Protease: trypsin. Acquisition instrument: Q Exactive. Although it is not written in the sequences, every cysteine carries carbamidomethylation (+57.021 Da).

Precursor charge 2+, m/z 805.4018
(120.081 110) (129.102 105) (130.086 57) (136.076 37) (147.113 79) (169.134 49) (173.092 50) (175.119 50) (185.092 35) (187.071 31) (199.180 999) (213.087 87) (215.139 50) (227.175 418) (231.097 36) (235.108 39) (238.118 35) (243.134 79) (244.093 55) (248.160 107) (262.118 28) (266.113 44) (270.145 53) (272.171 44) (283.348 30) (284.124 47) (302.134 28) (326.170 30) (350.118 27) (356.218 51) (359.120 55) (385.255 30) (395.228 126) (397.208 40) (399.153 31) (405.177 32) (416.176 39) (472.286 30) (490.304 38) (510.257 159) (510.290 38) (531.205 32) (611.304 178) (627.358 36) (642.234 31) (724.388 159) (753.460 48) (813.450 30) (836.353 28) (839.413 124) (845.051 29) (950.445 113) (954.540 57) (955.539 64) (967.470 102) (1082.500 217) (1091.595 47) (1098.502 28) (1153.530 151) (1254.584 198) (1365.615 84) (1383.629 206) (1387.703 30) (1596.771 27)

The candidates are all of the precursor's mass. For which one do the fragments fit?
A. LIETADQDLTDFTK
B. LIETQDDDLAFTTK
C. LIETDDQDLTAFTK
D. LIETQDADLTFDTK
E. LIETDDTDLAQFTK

A - LIETADQDLTDFTK.

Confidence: confident, 99%
Assigned peaks:
  147.113 y1
  248.160 y2
  395.228 y3
  510.257 y4
  611.304 y5
  724.388 y6
  839.413 y7
  967.470 y8
  1082.500 y9
  1153.530 y10
  1254.584 y11
  1383.629 y12
  227.175 b2
  356.218 b3
  129.102 y1-H2O
  130.086 y1-NH3
  950.445 y8-NH3
  1365.615 y12-H2O
  510.290 b5-H2O
  199.180 a2
  173.092 int. TA
  187.071 int. AD
  213.087 int. ET-H2O
  215.139 int. LT
  231.097 int. ET
  243.134 int. IE
  244.093 int. DQ
  284.124 int. ETA-H2O
  302.134 int. ETA
  359.120 int. DQD
  416.176 int. TADQ
  120.081 Imm-F